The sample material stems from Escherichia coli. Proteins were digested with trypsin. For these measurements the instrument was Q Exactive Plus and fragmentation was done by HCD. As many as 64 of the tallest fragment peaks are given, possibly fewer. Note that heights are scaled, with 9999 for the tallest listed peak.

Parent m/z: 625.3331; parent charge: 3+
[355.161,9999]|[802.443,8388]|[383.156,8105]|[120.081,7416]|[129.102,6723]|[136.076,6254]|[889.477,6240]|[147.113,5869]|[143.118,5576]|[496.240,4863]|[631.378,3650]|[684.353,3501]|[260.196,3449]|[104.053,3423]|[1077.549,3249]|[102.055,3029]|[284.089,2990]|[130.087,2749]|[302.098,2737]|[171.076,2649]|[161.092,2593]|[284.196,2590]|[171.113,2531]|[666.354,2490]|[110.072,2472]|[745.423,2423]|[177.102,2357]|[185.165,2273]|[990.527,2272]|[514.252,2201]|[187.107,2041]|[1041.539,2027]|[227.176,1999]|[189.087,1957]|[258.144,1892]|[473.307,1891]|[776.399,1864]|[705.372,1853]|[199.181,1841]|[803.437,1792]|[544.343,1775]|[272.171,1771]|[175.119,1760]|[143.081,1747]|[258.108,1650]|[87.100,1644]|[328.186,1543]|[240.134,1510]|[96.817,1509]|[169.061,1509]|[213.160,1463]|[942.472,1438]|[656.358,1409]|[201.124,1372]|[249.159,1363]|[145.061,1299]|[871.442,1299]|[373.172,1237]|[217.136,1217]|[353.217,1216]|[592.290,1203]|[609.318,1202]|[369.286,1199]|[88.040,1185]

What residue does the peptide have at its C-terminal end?
Lysine (K).

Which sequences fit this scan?
EGDVLLGISTSGNSANVIK
Assignment confidence: 0.99

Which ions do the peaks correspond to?
y1 147.113; y2 260.196; y4 473.307; y5 544.343; y6 631.378; y7 745.423; y8 802.443; y9 889.477; y10 990.527; y11 1077.549; b3 302.098; b5 514.252; b7 684.353; y1-H2O 129.102; y1-NH3 130.087; b2-H2O 169.061; b3-H2O 284.089; b4-H2O 383.156; b5-H2O 496.240; b6-H2O 609.318; b7-H2O 666.354; a1 102.055; a7 656.358; internal LG-CO 143.118; internal SG 145.061; internal ST-CO 161.092; internal ST-H2O 171.076; internal LG 171.113; internal VL-CO 185.165; internal ST 189.087; internal LL-CO 199.181; internal IS 201.124; internal VL 213.160; internal LL 227.176; internal GIS-H2O 240.134; internal GIS 258.144; internal LLG 284.196; internal DVL 328.186; imm(D) 88.040

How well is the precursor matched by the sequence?
The mass error is -1.0 ppm, as the calculated m/z is 625.3337.